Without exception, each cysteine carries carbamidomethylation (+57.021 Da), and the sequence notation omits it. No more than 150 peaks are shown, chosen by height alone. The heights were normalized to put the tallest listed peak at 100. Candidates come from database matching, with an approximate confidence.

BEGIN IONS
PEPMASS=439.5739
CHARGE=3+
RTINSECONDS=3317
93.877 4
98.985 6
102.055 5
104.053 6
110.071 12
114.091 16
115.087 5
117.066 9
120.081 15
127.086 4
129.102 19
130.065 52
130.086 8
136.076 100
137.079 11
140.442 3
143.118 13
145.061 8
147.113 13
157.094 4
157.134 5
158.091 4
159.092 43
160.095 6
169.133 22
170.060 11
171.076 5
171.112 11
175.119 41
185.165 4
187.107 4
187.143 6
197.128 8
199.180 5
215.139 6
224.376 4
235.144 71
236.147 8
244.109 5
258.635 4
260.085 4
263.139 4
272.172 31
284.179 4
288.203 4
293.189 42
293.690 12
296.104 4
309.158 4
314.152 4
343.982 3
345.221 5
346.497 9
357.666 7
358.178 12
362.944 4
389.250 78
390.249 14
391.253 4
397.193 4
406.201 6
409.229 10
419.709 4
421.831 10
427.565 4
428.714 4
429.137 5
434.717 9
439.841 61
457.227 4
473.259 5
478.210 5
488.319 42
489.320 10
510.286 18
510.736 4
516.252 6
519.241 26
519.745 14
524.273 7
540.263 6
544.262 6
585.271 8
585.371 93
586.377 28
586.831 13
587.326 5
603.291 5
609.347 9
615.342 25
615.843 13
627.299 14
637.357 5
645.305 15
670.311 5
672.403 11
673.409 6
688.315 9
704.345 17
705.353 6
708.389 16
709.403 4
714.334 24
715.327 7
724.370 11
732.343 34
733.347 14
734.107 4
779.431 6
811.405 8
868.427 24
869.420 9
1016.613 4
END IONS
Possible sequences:
1. SGGRWTSPVTIR, 99%
Modified residues: none | Chemical formula: C57H93N19O17 | Mass error: +0.1 ppm | Explained intensity: 43% | Protein match: Pyruvate dehydrogenase (E1 subunit beta) (BATR1942_05065, A0ABN3ZBK5) | Organism: Bacillus atrophaeus | Precursor neutral mass: 1315.700 Da
Annotated peaks:
a2 117.066
b2 145.061
y1-17 158.091
Imm-W 159.092
Imm-W iso1 160.095
int. PV-28 169.133
y1 175.119
int. TI-28 187.143
int. PV 197.128
int. TI 215.139
y2 288.203
y5(2+) 293.189
y5(2+) iso1 293.690
b6-18(2+) 314.152
b7-18(2+) 357.666
y3 389.250
int. GGRW 457.227
y4 488.319
y4 iso1 489.320
b5 544.262
y5 585.371
y5 iso1 586.377
y10(2+) 586.831
y11(2+) 615.342
y11(2+) iso1 615.843
b6-18 627.299
b6 645.305
y6 672.403
y6 iso1 673.409
a7 704.345
a7 iso1 705.353
b7-18 714.334
b7 732.343
b7 iso1 733.347

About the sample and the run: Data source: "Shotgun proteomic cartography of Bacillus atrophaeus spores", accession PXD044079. Taxon: Bacillus atrophaeus ATCC 9372. Conditions of this sample: strain: ATCC 9372; material: spores; extract: SDS-PAGE single band, trypsin digest. Protease for the digest: trypsin. The measurements were made on Q Exactive HF.